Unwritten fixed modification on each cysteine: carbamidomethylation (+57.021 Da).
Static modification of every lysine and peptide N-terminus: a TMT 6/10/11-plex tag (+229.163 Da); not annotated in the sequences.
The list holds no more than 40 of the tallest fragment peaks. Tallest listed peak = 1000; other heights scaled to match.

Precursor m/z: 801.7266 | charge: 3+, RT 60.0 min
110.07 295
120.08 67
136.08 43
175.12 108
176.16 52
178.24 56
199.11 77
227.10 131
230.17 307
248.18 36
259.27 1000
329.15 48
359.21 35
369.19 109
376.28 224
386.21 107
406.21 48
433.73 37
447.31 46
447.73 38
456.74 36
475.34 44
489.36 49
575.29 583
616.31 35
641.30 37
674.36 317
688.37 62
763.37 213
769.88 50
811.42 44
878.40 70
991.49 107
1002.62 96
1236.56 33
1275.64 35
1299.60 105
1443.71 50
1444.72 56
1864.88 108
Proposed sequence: ETDVHTTDGNILDFTEPNR [secure]
Mods: only the fixed ones | Chemical formula: C99[13C]4H160N27[15N]O38 | Precursor mass error: +1.1 ppm | Bond coverage: 13 of 18 | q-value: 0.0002 | Source protein: Uncharacterized protein YjcH (yjcH, O31630) | Location: 183-201 | Measured neutral mass: 2402.158 Da | Residues whose order the peaks leave open: T2-D3, T7-D8, G9-N10, T15-E16, P17-N18
What each peak is:
| m/z | ion |
|---|---|
| 110.07 | imm(H) |
| 120.08 | imm(F) |
| 175.12 | y1 |
| 199.11 | EP-CO internal |
| 227.10 | EP internal |
| 230.17 | cleaved tag |
| 359.21 | b1 |
| 369.19 | y3-NH3 |
| 386.21 | y3 |
| 406.21 | b5 2+ |
| 447.73 | b6-H2O 2+ |
| 456.74 | b6 2+ |
| 575.29 | b3 |
| 616.31 | y5 |
| 641.30 | b10-H2O 2+ |
| 674.36 | b4 |
| 763.37 | y6 |
| 811.42 | b5 |
| 878.40 | y7 |
| 991.49 | y8 |
| 1275.64 | y11 |
| 1299.60 | b10 |

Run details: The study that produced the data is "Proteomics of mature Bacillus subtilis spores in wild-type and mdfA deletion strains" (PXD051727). Organism(s): Bacillus subtilis PY79. Protease for the digest: trypsin. Note that the instrument was Orbitrap Fusion.